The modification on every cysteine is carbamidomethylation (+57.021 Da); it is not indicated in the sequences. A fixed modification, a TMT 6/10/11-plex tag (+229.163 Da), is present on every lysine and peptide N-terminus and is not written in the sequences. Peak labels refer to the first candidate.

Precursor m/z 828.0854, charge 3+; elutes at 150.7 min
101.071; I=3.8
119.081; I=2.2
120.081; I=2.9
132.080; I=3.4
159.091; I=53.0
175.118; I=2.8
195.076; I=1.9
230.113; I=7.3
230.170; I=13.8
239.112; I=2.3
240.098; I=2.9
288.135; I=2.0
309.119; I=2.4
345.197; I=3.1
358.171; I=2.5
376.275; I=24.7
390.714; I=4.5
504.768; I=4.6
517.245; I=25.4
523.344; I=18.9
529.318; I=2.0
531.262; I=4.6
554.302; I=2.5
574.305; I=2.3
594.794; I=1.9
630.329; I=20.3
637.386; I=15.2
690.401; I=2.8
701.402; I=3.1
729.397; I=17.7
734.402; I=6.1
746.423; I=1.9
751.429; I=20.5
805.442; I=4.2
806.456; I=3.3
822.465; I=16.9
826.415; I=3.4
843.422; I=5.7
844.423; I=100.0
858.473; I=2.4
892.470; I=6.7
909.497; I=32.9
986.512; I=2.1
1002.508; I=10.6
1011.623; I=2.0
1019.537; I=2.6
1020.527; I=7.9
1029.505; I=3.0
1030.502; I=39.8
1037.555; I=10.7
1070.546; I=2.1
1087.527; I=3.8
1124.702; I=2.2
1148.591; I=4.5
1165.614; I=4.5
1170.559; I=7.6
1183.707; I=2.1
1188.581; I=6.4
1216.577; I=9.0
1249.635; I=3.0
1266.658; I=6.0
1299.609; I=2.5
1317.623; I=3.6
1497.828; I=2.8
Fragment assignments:
ion	m/z
y1 +K	376.275
y2 +F	523.344
y3 +N	637.386
y4 +N	751.429
y5 +A	822.465
y6 +S	909.497
y7 +Q	1037.555
y8 +Q	1165.614
y9 +T	1266.658
b1 +D	345.197
b3 +GD	517.245
b4 +L	630.329
b5 +V	729.397
b6 +D	844.423
b7 +W	1030.502
b8 +W	1216.577
b9 +T	1317.623
y4-NH3	734.402
y5-NH3	805.442
y6-NH3	892.470
y7-H2O	1019.537
y7-NH3	1020.527
y8-NH3	1148.591
y8-H2O(2+)	574.305
y9-NH3	1249.635
b6-H2O	826.415
b9-H2O	1299.609
a5	701.402
a7	1002.508
a8	1188.581
internal TQ	230.113
internal WT	288.135
internal TQQ	358.171
Q immonium	101.071
F immonium	120.081
W immonium	159.091
tag ion	230.170
Proposed peptide: DGDLVDWWTQQSANNFK, 0.99
PTMs: only the fixed ones; Calculated monoisotopic mass: 2481.2330 Da; Mass error: +0.5 ppm; Intensity explained: 86%; Bonds covered: 15 of 16; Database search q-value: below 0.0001; Source protein: Neprilysin (MME, A0ABI7WS94); Taxon: Felis catus; Neutral mass: 2481.234 Da

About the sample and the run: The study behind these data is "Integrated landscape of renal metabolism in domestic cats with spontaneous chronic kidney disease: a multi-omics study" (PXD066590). Material from Felis catus was analysed. Experimental condition: material: kidney cortex. The sample was digested using trypsin. Analysis was carried out on Orbitrap Fusion Lumos.